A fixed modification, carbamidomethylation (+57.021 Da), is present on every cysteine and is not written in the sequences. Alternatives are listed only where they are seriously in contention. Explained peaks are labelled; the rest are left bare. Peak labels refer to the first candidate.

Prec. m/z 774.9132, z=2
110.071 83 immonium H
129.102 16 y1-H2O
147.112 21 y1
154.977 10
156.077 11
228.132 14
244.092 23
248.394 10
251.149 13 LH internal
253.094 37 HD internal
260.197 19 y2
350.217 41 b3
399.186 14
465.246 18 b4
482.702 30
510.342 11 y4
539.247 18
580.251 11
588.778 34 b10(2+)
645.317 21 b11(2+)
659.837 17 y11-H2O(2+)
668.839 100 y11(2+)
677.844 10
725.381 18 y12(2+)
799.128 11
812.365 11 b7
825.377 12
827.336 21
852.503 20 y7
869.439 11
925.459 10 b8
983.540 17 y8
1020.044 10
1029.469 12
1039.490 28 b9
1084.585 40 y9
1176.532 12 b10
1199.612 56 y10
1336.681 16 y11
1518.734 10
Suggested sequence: VLHDTMDLNHLLK
Posterior probability: 99%
PTMs: none; Elemental formula: C68H113N19O20S; Mass error: -0.7 ppm; Intensity explained: 73%; Order not shown by the fragments: none

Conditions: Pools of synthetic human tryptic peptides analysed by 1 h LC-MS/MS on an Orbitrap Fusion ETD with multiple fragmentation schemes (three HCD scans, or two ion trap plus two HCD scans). Fragmentation was carried out by HCD. Sample: chemically synthesised peptides.